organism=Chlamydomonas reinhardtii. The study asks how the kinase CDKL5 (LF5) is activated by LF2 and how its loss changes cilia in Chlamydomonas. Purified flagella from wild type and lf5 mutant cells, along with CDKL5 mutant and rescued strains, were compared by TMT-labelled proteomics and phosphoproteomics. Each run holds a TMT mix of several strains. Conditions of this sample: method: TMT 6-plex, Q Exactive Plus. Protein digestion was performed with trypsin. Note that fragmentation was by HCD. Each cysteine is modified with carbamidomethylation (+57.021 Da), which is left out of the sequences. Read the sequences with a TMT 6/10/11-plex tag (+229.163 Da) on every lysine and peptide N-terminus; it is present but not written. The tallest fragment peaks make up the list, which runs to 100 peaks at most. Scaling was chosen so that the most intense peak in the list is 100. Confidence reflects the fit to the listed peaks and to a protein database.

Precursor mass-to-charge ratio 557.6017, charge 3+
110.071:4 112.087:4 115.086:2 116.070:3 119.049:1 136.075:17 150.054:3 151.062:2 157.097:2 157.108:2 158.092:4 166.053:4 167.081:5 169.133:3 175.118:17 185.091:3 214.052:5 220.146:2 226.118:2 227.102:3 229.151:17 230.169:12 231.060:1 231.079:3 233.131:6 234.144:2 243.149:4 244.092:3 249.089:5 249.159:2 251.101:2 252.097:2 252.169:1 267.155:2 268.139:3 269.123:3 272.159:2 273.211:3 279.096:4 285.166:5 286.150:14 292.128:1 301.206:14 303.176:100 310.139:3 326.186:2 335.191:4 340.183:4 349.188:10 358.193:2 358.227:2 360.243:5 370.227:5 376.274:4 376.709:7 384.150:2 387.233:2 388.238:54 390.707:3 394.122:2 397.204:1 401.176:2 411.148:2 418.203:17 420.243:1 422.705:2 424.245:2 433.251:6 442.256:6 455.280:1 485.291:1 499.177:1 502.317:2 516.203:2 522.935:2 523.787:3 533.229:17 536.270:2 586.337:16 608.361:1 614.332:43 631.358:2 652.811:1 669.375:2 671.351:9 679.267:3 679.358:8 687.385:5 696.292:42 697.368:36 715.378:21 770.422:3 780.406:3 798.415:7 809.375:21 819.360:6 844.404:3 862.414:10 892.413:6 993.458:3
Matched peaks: 112.087 is Imm-R-NH3 | 136.075 is Imm-Y | 157.097 is SP-CO internal | 157.108 is y1-H2O | 158.092 is y1-NH3 | 167.081 is SP-H2O internal | 175.118 is y1 | 185.091 is SP internal | 227.102 is PE internal | 230.169 is whole tag | 231.060 is DD internal | 231.079 is TM[Oxidation]-H2O internal | 244.092 is DQ internal | 249.089 is TM[Oxidation] internal | 251.101 is YD-CO internal | 273.211 is a1 | 279.096 is YD internal | 285.166 is y2-H2O | 286.150 is y2-NH3 | 301.206 is b1 | 303.176 is y2 | 360.243 is a2 | 370.227 is b2-H2O | 388.238 is b2 | 394.122 is YDD internal | 401.176 is y3-NH3 | 418.203 is y3 | 485.291 is b3 | 516.203 is y4-NH3 | 533.229 is y4 | 536.270 is prec-CH4SO 3+ | 586.337 is a4 | 614.332 is b4 | 679.267 is y5-NH3 | 687.385 is a5 | 696.292 is y5 | 697.368 is b5-H2O | 715.378 is b5 | 798.415 is b6-CH4SO | 809.375 is y6 | 844.404 is b6-H2O | 862.414 is b6 | 892.413 is y7-CH4SO | 993.458 is y8-CH4SO
Call: ASPETM[Oxidation]IYDDQR 99%
PTMs: oxidation on M6; Calculated mass: 1669.7820 Da; Mass error: +0.7 ppm; Intensity explained: 75%; Bonds covered: 11 of 11; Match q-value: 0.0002; Protein match: Pyruvate kinase (CHLRE_05g234700v5, A0A2K3DST4); Residues: 1204-1215; Organism: Chlamydomonas reinhardtii; Neutral mass: 1669.783 Da; Residues the ladder does not order: none